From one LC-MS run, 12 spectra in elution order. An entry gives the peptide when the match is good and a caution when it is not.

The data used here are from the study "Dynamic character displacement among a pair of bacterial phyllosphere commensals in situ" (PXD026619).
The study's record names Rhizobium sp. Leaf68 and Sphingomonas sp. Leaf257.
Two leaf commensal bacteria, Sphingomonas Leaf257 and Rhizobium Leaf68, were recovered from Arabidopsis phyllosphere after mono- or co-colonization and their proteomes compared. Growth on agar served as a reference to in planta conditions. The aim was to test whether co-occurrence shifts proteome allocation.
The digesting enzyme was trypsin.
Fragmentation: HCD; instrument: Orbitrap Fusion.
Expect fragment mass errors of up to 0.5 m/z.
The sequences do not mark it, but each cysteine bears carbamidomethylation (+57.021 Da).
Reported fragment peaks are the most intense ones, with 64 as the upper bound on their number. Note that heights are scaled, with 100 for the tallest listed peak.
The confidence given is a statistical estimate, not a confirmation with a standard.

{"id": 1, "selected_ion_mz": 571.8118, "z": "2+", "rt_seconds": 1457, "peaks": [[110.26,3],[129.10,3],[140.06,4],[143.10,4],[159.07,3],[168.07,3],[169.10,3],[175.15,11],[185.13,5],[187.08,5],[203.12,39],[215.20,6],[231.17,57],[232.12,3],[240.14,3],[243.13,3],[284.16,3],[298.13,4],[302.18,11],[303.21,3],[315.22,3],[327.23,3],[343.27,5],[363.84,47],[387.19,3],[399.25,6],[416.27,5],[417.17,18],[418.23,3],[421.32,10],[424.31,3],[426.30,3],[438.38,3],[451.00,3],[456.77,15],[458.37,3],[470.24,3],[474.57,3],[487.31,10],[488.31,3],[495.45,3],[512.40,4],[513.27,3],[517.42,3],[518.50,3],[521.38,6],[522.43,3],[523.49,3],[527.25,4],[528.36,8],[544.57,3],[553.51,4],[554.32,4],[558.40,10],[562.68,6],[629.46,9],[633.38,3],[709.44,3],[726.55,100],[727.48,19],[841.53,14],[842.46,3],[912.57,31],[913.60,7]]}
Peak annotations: {"175.15": "y(1) +R", "303.21": "y(2) +K", "416.27": "y(3) +L", "487.31": "y(4) +A", "558.40": "y(5) +A", "629.46": "y(6) +A", "315.22": "y(6)++", "726.55": "y(7) +P", "363.84": "y(7)++", "841.53": "y(8) +D", "421.32": "y(8)++", "912.57": "y(9) +A", "456.77": "y(9)++", "231.17": "b(2) +TE", "302.18": "b(3) +A", "417.17": "b(4) +D", "284.16": "b(3)-H2O", "203.12": "a(2)", "418.23": "b(4) isotope", "488.31": "y(4) isotope", "727.48": "y(7) isotope", "842.46": "y(8) isotope", "913.60": "y(9) isotope"}
Candidates, best first:
1) TEADPAAALKR - 50%
2) TEADPAAAIKR - 50%
Precursor neutral mass: 1141.609 Da

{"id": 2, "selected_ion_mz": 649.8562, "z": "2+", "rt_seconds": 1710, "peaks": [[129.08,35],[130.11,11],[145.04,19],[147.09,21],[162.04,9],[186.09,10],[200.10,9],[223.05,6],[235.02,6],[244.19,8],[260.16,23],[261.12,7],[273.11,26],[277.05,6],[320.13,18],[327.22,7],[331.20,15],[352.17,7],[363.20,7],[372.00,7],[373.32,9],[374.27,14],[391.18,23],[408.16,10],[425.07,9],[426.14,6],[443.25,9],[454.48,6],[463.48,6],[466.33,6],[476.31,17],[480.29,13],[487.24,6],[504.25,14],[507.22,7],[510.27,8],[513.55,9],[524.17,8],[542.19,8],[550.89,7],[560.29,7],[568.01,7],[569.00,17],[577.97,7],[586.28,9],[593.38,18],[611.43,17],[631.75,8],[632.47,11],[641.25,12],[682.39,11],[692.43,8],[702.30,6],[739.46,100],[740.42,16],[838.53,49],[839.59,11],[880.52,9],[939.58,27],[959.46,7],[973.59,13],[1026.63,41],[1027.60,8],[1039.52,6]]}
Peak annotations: {"147.09": "y(1) +K", "260.16": "y(2) +I", "373.32": "y(3) +L", "510.27": "y(4) +H", "611.43": "y(5) +T", "682.39": "y(6) +A", "739.46": "y(7) +G", "838.53": "y(8) +V", "939.58": "y(9) +T", "1026.63": "y(10) +S", "577.97": "y(11)++ +Q", "145.04": "b(2) +SG", "273.11": "b(3) +Q", "560.29": "b(6) +STV", "1039.52": "b(11)", "129.08": "y(1)-H2O", "593.38": "y(5)-H2O", "443.25": "b(5)-H2O", "542.19": "b(6)-H2O", "740.42": "y(7) isotope", "839.59": "y(8) isotope", "1027.60": "y(10) isotope"}
Candidates, best first:
1) SGQSTVGATHLIK - 99%
Elemental formula: C55H95N17O19
Precursor neutral mass: 1297.698 Da

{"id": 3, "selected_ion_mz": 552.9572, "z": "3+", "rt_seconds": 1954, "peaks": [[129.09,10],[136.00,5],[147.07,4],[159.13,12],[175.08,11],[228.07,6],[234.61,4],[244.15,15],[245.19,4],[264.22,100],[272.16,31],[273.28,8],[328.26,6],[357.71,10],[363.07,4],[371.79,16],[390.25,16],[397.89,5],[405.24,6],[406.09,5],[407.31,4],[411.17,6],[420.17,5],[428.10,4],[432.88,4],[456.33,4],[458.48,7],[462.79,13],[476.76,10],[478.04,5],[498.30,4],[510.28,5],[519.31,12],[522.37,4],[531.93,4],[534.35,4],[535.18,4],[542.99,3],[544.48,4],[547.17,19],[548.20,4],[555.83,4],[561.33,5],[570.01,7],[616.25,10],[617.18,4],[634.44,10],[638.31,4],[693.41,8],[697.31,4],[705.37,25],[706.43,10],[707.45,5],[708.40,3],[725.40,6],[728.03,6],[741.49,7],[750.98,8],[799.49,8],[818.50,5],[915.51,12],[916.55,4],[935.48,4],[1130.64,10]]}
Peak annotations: {"175.08": "y(1) +R", "390.25": "y(4) +GSA", "519.31": "y(5) +E", "705.37": "y(6) +W", "818.50": "y(7) +I", "915.51": "y(8) +P", "458.48": "y(8)++", "1130.64": "y(10) +QS", "750.98": "y(13)++ +RVD", "264.22": "b(4)++", "328.26": "b(5)++ +Q", "371.79": "b(6)++ +S", "420.17": "b(7)++ +P", "476.76": "b(8)++ +I", "570.01": "b(9)++ +W", "634.44": "b(10)++ +E", "510.28": "b(4)-NH3", "725.40": "b(6)-NH3", "129.09": "a(1)", "547.17": "precursor-H2O+++", "159.13": "imm. W", "916.55": "y(8) isotope"}
Candidates, best first:
1) RRVDQSPIWEGSAR - 99%
Elemental formula: C70H113N25O22
Source protein: DUF4136 domain-containing protein (HKX05_09500, A0A147INW2)
Precursor neutral mass: 1655.850 Da

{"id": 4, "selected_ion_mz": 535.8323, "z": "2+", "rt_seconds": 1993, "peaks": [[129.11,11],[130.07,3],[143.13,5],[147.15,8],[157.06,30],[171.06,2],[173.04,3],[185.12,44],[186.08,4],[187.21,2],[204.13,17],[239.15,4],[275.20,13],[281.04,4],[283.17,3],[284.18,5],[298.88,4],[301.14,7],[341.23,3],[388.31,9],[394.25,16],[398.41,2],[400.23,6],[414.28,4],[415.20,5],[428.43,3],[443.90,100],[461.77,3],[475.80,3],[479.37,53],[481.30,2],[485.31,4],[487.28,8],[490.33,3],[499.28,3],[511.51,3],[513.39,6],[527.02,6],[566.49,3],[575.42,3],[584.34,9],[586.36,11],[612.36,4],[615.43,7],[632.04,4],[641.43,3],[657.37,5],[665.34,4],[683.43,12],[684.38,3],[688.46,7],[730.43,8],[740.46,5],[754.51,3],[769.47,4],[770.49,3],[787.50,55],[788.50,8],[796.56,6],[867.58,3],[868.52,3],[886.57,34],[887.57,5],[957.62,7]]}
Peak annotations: {"147.15": "y(1) +K", "204.13": "y(2) +G", "275.20": "y(3) +A", "388.31": "y(4) +I", "487.28": "y(5) +V", "615.43": "y(6) +K", "730.43": "y(7) +D", "787.50": "y(8) +G", "394.25": "y(8)++", "886.57": "y(9) +V", "443.90": "y(9)++", "957.62": "y(10) +A", "479.37": "y(10)++", "185.12": "b(2) +LA", "284.18": "b(3) +V", "341.23": "b(4) +G", "584.34": "b(6) +DK", "683.43": "b(7) +V", "796.56": "b(8) +I", "867.58": "b(9) +A", "129.11": "y(1)-H2O", "769.47": "y(8)-H2O", "868.52": "y(9)-H2O", "665.34": "b(7)-H2O", "157.06": "a(2)", "684.38": "b(7) isotope", "788.50": "y(8) isotope", "887.57": "y(9) isotope"}
Candidates, best first:
1) LAVGDKVIAGK - 99%
Elemental formula: C48H87N13O14
Precursor neutral mass: 1069.650 Da

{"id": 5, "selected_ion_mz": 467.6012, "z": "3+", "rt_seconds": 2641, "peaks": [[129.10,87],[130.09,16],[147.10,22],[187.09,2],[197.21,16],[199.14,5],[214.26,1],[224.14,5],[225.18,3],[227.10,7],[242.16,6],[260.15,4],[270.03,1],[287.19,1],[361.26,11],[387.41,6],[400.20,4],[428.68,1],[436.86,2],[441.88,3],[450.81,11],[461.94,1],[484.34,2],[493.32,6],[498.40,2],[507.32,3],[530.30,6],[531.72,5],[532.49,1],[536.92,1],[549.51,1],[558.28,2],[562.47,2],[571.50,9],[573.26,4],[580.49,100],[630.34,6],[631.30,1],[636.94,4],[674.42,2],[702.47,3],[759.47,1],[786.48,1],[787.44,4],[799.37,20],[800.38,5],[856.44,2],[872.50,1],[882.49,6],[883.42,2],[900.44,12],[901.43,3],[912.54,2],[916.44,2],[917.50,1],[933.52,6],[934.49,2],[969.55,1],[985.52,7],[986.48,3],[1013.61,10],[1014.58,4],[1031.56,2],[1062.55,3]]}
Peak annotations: {"147.10": "y(1) +K", "260.15": "y(2) +L", "361.26": "y(3) +T", "630.34": "y(6) +PGD", "786.48": "y(7) +R", "933.52": "y(8) +F", "1062.55": "y(9) +E", "531.72": "y(9)++", "580.49": "y(10)++ +P", "636.94": "y(11)++ +I", "129.10": "y(1)-H2O", "916.44": "y(8)-NH3", "224.14": "b(2)-H2O", "571.50": "b(10)++ or y(10)-H2O++", "631.30": "y(6) isotope", "917.50": "y(8)-NH3 isotope", "934.49": "y(8) isotope"}
Candidates, best first:
1) KIPEFRPGDTLK - 98%
Elemental formula: C64H105N17O18
Precursor neutral mass: 1399.782 Da

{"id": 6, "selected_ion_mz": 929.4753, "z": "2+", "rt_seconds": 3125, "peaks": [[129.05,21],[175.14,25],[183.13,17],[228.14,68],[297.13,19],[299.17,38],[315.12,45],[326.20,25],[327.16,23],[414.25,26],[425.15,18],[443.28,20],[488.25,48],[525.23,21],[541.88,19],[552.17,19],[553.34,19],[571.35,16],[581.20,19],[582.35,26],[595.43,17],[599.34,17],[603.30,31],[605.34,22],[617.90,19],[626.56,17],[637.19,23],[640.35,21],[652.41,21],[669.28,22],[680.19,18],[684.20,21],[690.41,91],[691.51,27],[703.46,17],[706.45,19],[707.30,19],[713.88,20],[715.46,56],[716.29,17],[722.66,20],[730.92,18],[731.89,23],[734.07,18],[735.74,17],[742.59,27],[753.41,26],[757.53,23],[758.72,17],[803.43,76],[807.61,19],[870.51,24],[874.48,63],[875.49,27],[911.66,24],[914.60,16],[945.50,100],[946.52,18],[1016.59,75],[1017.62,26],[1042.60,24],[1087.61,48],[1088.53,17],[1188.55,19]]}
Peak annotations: {"175.14": "y(1) +R", "488.25": "y(4) +NAQ", "603.30": "y(5) +D", "690.41": "y(6) +S", "803.43": "y(7) +L", "874.48": "y(8) +A", "945.50": "y(9) +A", "1016.59": "y(10) +A", "1087.61": "y(11) +A", "1188.55": "y(12) +T", "129.05": "b(2) +AG", "228.14": "b(3) +V", "414.25": "b(5) +VS", "599.34": "b(7) +QG", "525.23": "b(6)-NH3", "582.35": "b(7)-NH3", "652.41": "b(8)-H2O", "753.41": "b(9)-H2O", "571.35": "a(7)", "691.51": "y(6) isotope", "875.49": "y(8) isotope", "946.52": "y(9) isotope", "1017.62": "y(10) isotope", "1088.53": "y(11) isotope"}
Candidates, best first:
1) AGVVSQGATAAAALSDNAQR - 99%
Elemental formula: C75H128N26O29
Precursor neutral mass: 1856.936 Da

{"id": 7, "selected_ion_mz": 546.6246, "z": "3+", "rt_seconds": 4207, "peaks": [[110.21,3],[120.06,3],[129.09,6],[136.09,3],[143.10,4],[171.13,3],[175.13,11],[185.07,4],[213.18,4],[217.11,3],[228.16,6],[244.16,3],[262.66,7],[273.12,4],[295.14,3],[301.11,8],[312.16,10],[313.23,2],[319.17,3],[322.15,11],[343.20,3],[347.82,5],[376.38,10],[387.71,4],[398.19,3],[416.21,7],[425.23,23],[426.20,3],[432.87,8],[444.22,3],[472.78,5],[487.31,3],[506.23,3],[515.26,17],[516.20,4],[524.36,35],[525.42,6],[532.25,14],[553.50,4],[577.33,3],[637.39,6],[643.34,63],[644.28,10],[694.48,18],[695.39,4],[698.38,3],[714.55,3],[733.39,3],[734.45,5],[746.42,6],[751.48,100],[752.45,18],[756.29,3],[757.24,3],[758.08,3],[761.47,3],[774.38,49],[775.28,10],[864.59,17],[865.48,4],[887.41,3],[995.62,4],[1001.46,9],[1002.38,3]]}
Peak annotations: {"175.13": "y(1) +R", "312.16": "y(2) +H", "425.23": "y(3) +L", "213.18": "y(3)++", "524.36": "y(4) +V", "262.66": "y(4)++", "637.39": "y(5) +I", "694.48": "y(6) +G", "751.48": "y(7) +G", "376.38": "y(7)++", "864.59": "y(8) +I", "432.87": "y(8)++", "995.62": "y(9) +M", "301.11": "b(2) +HY", "416.21": "b(3) +D", "515.26": "b(4) +V", "643.34": "b(5) +Q", "322.15": "b(5)++", "774.38": "b(6) +M", "387.71": "b(6)++", "887.41": "b(7) +I", "444.22": "b(7)++", "472.78": "b(8)++ +G", "1001.46": "b(9) +G", "295.14": "y(2)-NH3", "398.19": "b(3)-H2O", "273.12": "a(2)", "136.09": "imm. Y", "426.20": "y(3) isotope", "516.20": "b(4) isotope", "525.42": "y(4) isotope", "644.28": "b(5) isotope", "695.39": "y(6) isotope", "752.45": "y(7) isotope", "775.28": "b(6) isotope", "865.48": "y(8) isotope", "1002.38": "b(9) isotope"}
Candidates, best first:
1) HYDVQMIGGIVLHR - 99%
Elemental formula: C73H116N22O19S
Source protein: Protein translocase subunit SecA (secA, A0A147J9K7)
Precursor neutral mass: 1636.852 Da

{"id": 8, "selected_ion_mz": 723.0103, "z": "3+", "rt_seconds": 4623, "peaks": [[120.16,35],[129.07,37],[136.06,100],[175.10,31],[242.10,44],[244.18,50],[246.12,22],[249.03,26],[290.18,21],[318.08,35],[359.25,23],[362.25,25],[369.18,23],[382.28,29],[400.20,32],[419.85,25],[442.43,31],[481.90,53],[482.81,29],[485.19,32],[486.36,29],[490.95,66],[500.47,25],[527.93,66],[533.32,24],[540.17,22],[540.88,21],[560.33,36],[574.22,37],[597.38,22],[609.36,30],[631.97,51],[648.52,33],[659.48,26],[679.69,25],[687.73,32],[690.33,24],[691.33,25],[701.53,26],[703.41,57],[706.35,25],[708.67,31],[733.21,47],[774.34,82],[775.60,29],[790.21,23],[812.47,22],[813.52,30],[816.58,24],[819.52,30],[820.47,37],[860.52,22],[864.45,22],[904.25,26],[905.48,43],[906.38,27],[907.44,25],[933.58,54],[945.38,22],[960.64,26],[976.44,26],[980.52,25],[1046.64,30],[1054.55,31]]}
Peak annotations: {"244.18": "y(2) +PK", "574.22": "y(5) +NDT", "703.41": "y(6) +E", "774.34": "y(7) +A", "905.48": "y(8) +M", "976.44": "y(9) +A", "318.08": "b(3) +M(+15.99)GI", "560.33": "b(5) +QN", "631.97": "b(11)++", "733.21": "b(13)++ +MA", "129.07": "y(1)-H2O", "706.35": "b(6)-NH3", "120.16": "a(1)", "290.18": "a(3)", "136.06": "imm. Y", "906.38": "y(8) isotope"}
Candidates, best first:
1) M(+15.99)GIQNYIQLNAMAENDTPK - 90%
Elemental formula: C91H147N25O32S2
Source protein: Bacterioferritin (bfr, A0ABU5LL74)
Precursor neutral mass: 2166.009 Da

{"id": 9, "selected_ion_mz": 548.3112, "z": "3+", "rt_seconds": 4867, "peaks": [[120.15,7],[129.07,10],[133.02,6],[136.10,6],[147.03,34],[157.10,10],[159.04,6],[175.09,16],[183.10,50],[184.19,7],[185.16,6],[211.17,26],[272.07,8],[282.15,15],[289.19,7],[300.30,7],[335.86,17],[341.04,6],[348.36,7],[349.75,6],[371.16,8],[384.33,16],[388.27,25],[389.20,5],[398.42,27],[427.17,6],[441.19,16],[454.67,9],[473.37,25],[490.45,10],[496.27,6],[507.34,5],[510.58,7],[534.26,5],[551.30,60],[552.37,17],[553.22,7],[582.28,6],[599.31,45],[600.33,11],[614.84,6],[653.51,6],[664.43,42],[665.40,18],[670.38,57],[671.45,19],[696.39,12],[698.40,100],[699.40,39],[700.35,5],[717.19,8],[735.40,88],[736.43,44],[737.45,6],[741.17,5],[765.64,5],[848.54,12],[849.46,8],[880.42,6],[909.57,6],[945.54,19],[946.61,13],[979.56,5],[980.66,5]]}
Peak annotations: {"175.09": "y(1) +R", "289.19": "y(2) +N", "388.27": "y(3) +V", "551.30": "y(4) +Y", "664.43": "y(5) +L", "735.40": "y(6) +A", "848.54": "y(7) +I", "945.54": "y(8) +P", "473.37": "y(8)++", "599.31": "b(5)", "300.30": "b(5)++", "698.40": "b(6) +V", "349.75": "b(6)++", "398.42": "b(7)++ +P", "454.67": "b(8)++ +I", "979.56": "b(9) +A", "490.45": "b(9)++", "157.10": "y(1)-H2O", "371.16": "y(3)-NH3", "534.26": "y(4)-NH3", "582.28": "b(5)-NH3", "670.38": "a(6)", "272.07": "y(2)-NH3 or b(4)++", "136.10": "imm. Y", "159.04": "imm. W", "552.37": "y(4) isotope", "600.33": "b(5) isotope", "665.40": "y(5) isotope", "699.40": "b(6) isotope", "736.43": "y(6) isotope", "849.46": "y(7) isotope", "946.61": "y(8) isotope"}
Candidates, best first:
1) QRAWGVPIALYVNR - 99%
Elemental formula: C76H119N23O18
Source protein: Isoleucine--tRNA ligase (ileS, A0A7Y7QXP1)
Precursor neutral mass: 1641.912 Da

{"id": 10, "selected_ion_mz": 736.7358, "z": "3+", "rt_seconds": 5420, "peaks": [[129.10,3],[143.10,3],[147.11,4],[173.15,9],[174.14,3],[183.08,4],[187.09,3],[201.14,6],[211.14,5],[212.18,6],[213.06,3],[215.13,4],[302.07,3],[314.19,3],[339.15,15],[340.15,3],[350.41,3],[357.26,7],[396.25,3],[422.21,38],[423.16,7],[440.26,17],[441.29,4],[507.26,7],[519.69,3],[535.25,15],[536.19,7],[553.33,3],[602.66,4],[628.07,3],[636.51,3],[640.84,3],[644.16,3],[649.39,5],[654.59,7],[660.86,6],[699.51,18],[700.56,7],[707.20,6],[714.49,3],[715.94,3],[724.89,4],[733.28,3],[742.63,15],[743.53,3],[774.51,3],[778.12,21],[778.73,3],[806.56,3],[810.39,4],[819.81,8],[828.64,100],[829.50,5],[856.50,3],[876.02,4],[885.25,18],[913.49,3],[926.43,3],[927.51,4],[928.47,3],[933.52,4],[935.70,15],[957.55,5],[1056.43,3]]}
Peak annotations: {"147.11": "y(1) +K", "357.26": "y(3) +PL", "699.51": "y(7)", "913.49": "y(9) +LT", "649.39": "y(12)++ +LDR", "742.63": "y(14)++ +AD", "778.12": "y(15)++ +A", "828.64": "y(16)++ +T", "885.25": "y(17)++ +I", "935.70": "y(18)++ +T", "211.14": "b(2) +(-17.03)-QV", "339.15": "b(3) +Q", "440.26": "b(4) +T", "553.33": "b(5) +I", "129.10": "y(1)-H2O", "422.21": "b(4)-H2O", "535.25": "y(10)++ or b(5)-H2O", "819.81": "y(16)-H2O++ or y(16)-NH3++", "423.16": "b(4)-H2O isotope", "441.29": "b(4) isotope", "700.56": "y(7) isotope"}
Candidates, best first:
1) (-17.03)-QVQTITAADLDRLTPGTSPLK - 99%
Elemental formula: C96H162N26O33
Source protein: TonB-dependent receptor (N4G62_11875, A0ABU5LS01)
Precursor neutral mass: 2207.186 Da

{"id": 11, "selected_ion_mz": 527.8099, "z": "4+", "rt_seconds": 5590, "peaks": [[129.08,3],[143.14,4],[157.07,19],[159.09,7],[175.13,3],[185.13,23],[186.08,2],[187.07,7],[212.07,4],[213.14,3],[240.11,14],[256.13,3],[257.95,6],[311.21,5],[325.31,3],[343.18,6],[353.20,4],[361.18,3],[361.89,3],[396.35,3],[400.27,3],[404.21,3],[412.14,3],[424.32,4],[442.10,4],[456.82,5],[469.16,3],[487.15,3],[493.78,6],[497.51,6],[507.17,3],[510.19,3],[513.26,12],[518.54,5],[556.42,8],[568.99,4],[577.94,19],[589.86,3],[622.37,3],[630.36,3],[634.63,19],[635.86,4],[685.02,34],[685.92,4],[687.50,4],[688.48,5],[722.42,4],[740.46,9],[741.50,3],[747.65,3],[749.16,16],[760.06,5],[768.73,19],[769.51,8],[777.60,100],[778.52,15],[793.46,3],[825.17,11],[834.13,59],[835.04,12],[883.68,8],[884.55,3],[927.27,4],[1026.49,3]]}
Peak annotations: {"175.13": "y(1) +R", "577.94": "y(10)++", "634.63": "y(11)++ +L", "685.02": "y(12)++ +T", "749.16": "y(13)++ +Q", "777.60": "y(14)++ +G", "834.13": "y(15)++ +L", "556.42": "y(15)+++", "927.27": "y(17)++ +SV", "185.13": "b(2) +IA", "256.13": "b(3) +A", "740.46": "b(8)", "825.17": "y(15)-H2O++", "424.32": "b(5)-H2O", "722.42": "b(8)-H2O", "157.07": "a(2) or y(1)-H2O", "768.73": "y(14)-H2O++ or y(14)-NH3++", "741.50": "b(8) isotope"}
Candidates, best first:
1) IAASVLGQTLELLRDGKPAR - 99%
Elemental formula: C92H162N28O28
Source protein: Ribosome-binding ATPase YchF (ychF, A0A147IKU5)
Precursor neutral mass: 2107.210 Da

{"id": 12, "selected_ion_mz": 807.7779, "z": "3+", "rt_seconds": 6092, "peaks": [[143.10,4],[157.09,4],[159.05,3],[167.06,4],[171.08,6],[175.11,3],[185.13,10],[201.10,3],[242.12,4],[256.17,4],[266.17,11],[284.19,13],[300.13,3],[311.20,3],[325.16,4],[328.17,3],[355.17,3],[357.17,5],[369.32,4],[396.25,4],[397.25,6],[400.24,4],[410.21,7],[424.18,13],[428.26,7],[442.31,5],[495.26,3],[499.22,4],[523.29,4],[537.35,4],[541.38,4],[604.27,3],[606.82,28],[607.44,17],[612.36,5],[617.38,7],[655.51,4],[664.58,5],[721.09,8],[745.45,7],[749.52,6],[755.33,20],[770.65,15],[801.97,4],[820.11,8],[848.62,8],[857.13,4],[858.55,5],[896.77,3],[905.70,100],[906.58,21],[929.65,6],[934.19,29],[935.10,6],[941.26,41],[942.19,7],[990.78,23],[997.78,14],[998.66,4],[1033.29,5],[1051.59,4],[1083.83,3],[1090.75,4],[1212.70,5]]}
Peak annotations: {"175.11": "y(1) +R", "617.38": "y(5)", "745.45": "y(6) +K", "858.55": "y(7) +L", "1212.70": "y(10) +PWA", "606.82": "y(10)++", "664.58": "y(11)++ +D", "721.09": "y(12)++ +L", "770.65": "y(13)++ +V", "820.11": "y(14)++ +V", "848.62": "y(15)++ +G", "905.70": "y(16)++ +N", "934.19": "y(17)++ +G", "990.78": "y(18)++ +I", "1083.83": "y(20)++ +SV", "256.17": "b(3) +GTP", "442.31": "b(5) +SV", "612.36": "b(7) +IG", "400.24": "y(3)-NH3", "325.16": "b(4)-H2O", "424.18": "b(5)-H2O", "537.35": "b(6)-H2O", "755.33": "y(21)+++ or a(9)"}
Candidates, best first:
1) GTPSVIGNGVVLDPWALKAEIER - 99%
Elemental formula: C109H177N29O33
Source protein: Adenylosuccinate synthetase (purA, A0ABU5LM32)
Precursor neutral mass: 2420.312 Da